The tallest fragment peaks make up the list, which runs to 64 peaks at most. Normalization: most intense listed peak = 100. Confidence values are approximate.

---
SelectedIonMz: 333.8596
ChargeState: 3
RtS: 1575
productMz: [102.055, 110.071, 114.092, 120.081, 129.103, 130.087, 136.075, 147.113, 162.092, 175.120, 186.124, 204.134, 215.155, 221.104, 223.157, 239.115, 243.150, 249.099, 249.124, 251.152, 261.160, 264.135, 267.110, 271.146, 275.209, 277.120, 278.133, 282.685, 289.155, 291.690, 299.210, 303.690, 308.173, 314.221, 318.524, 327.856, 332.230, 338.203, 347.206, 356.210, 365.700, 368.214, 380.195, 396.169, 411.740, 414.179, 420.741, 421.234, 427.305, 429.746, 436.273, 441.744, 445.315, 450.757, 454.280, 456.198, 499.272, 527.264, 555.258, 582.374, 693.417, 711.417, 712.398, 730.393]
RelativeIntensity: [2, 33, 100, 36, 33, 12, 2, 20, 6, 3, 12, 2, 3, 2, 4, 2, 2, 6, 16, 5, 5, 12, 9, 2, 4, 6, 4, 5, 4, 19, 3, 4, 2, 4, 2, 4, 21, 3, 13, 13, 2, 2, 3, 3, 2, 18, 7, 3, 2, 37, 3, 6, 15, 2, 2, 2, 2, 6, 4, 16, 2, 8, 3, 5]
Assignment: [+42.0106]-VFEHIGKK [near certain, 99%]
Theoretical neutral mass: 998.5549 Da
Backbone bonds with an ion: 7 of 7
Taxon: Homo sapiens
Neutral mass: 998.557 Da
Peak labels: 102.055 = immonium E; 110.071 = immonium H; 114.092 = a(1); 120.081 = immonium F; 129.103 = y(1)-18; 130.087 = y(1)-17; 147.113 = y(1); 186.124 = int GK; 223.157 = int HI-28; 239.115 = int EH-28; 249.099 = int EH-18; 249.124 = int FE-28; 251.152 = int HI; 261.160 = a(2); 267.110 = int EH; 271.146 = b(2)-18; 275.209 = y(2); 277.120 = int FE; 278.133 = b(4)^2+; 289.155 = b(2); 291.690 = y(5)^2+; 299.210 = int IGK; 308.173 = int HIG; 314.221 = y(3)-18; 327.856 = precursor-18^3+; 332.230 = y(3); 347.206 = y(6)-18^2+; 356.210 = y(6)^2+; 380.195 = int EHI; 396.169 = int FEH-18; 414.179 = int FEH; 420.741 = y(7)-18^2+; 421.234 = y(7)-17^2+; 427.305 = y(4)-18; 429.746 = y(7)^2+; 445.315 = y(4); 527.264 = a(4); 555.258 = b(4); 582.374 = y(5); 711.417 = y(6)

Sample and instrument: Sample organism: Homo sapiens. The protease used was trypsin. Peptide fragmentation: HCD.